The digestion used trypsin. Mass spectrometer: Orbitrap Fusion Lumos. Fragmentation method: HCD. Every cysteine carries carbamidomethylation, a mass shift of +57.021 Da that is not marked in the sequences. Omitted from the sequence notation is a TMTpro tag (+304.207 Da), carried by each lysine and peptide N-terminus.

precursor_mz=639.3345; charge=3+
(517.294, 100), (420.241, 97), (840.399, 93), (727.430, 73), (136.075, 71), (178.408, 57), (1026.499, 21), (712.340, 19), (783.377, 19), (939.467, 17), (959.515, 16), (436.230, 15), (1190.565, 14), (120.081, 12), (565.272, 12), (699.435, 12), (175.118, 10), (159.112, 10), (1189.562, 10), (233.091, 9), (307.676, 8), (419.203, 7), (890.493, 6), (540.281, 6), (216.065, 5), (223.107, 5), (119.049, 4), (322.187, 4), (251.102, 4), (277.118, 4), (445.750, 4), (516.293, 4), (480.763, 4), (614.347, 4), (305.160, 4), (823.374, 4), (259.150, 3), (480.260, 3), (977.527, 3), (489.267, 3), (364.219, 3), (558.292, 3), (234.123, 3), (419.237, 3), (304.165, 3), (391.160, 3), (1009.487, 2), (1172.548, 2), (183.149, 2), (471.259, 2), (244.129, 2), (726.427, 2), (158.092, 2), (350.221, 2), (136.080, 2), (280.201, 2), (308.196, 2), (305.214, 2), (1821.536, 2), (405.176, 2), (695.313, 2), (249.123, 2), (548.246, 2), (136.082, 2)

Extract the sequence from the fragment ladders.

In neutral form, the 3+ precursor at m/z 639.3345 has a mass of 1914.982 Da.

y series | from C-terminus | start H2O + H+ (19.018):
y1 175.118: +156.100 = R
y2 322.187: +147.069 = F
y3 436.230: +114.043 = N
y4 565.272: +129.042 = E
y5 712.340: +147.068 = F
y6 783.377: +71.037 = A
y7 840.399: +57.022 = G
y8 939.467: +99.068 = V
y9 1026.499: +87.032 = S
y10 1189.562: +163.063 = Y
From the final y ion to the whole peptide (MH+): 726.43 = residues left unassigned

b fragments, read from the N-terminus, starting with one proton (1.007):
b1 420.241: +419.234 = D with the terminal +304.21
b2 517.294: +97.053 = P
b3 614.347: +97.053 = P
b4 727.430: +113.083 = L/I
b5 890.493: +163.063 = Y
b6 977.527: +87.034 = S

The match is the peptide DPPIYSVGAFENFR. Its calculated mass is 1914.980 Da. The mass differences alone cannot distinguish L from I.

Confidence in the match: 99%
Assignments: immonium F = 120.081, immonium Y = 136.075, y1-NH3 = 158.092, y1 = 175.118, int YS-CO = 223.107, int YS-H2O = 233.091, int SVG = 244.129, int FE-CO = 249.123, int YS = 251.102, int FE = 277.118, y2-NH3 = 305.160, tag ion = 305.214, int PPI = 308.196, y2 = 322.187, int FEN = 391.160, int GAFE = 405.176, y3-NH3 = 419.203, b1 = 420.241, y3 = 436.230, int PPIY = 471.259, b2 = 517.294, y4-NH3 = 548.246, int PPIYS = 558.292, y4 = 565.272, b3 = 614.347, y5-NH3 = 695.313, a4 = 699.435, y5 = 712.340, b4 = 727.430, y6 = 783.377, y7-NH3 = 823.374, y7 = 840.399, b5 = 890.493, y8 = 939.467, b6-H2O = 959.515, b6 = 977.527, y9 = 1026.499, y10 = 1189.562, y10 M+1 = 1190.565